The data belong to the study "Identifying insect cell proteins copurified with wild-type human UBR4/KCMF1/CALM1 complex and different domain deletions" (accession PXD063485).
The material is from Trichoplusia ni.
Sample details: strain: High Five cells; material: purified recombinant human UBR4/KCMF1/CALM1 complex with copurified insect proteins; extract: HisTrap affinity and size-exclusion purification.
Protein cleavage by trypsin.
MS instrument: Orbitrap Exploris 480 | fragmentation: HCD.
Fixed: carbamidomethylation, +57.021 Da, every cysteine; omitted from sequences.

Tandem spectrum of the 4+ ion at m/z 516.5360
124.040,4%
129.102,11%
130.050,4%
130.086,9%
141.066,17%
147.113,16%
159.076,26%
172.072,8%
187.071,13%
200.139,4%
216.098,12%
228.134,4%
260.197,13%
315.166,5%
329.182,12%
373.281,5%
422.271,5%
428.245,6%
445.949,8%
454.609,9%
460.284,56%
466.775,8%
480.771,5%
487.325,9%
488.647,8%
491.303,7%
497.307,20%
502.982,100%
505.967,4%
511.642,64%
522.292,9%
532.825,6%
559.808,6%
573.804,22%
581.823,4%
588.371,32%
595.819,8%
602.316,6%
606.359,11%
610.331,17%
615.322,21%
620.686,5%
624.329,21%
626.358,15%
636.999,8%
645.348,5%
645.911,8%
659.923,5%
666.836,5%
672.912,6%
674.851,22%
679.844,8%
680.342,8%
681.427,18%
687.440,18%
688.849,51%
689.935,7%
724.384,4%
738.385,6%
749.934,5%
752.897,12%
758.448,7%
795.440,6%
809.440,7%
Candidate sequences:
#1 GEIRVGSRYQTEVTNLLK (confidence 0.99)
Theoretical neutral mass: 2062.1171 Da
Error: -1.1 ppm
Explained intensity: 39%
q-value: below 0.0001
Precursor neutral mass: 2062.115 Da
Ion assignments:
129.102 y1-H2O
130.086 y1-NH3
147.113 y1
159.076 a2
187.071 b2
260.197 y2
315.166 int VTN
329.182 int TNL
373.281 y3
428.245 b8++
487.325 y4
573.804 b10++
588.371 y5
595.819 y10-H2O++
615.322 b11-H2O++
624.329 b11++
626.358 y16+++
679.844 b12-H2O++
680.342 b12-NH3++
687.440 y6
688.849 b12++
738.385 b13++
795.440 y14-H2O++